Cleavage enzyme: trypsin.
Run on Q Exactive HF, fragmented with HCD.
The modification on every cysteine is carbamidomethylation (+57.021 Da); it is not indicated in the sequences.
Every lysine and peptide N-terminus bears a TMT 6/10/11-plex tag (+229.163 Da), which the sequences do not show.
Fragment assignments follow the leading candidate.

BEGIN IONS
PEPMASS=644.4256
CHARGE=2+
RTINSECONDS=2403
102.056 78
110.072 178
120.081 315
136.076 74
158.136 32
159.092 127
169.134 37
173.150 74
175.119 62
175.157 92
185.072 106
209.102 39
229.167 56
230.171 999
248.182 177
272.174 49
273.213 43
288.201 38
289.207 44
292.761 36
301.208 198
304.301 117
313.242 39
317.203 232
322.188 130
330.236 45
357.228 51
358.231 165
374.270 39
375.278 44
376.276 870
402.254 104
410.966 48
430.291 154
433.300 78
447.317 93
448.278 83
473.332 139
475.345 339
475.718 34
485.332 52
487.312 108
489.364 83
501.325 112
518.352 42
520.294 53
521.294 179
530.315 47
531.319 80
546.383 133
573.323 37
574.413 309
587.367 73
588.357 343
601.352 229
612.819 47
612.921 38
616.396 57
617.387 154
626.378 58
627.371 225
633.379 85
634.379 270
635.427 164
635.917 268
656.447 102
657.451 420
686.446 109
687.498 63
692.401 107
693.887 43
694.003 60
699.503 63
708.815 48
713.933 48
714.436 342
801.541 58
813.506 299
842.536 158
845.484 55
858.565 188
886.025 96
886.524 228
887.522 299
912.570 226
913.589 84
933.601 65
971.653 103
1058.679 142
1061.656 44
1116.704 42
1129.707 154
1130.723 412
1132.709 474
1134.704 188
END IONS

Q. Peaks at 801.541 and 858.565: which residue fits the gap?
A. A residue mass of 57.021, that of glycine (G), matches the observed gap of 57.024.

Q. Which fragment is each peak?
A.
- 230.171: cleaved tag
- 289.207: a1
- 317.203: b1
- 376.276: y1
- 430.291: b2
- 475.345: y2
- 487.312: b3
- 574.413: y3
- 601.352: b4
- 635.427: precursor-H2O++
- 635.917: precursor-NH3++
- 686.446: a5
- 687.498: y4
- 714.436: b5
- 801.541: y5
- 813.506: b6
- 858.565: y6
- 912.570: b7
- 971.653: y7

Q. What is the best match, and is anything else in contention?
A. {"SLGNIVVK": 0.99}

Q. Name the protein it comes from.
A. Acyl-CoA synthetase short-chain family member 3, mitochondrial (Acss3, A0A0G2K047), residues 494 to 501.

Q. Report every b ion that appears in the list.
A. b1, b2, b3, b4, b5, b6 and b7.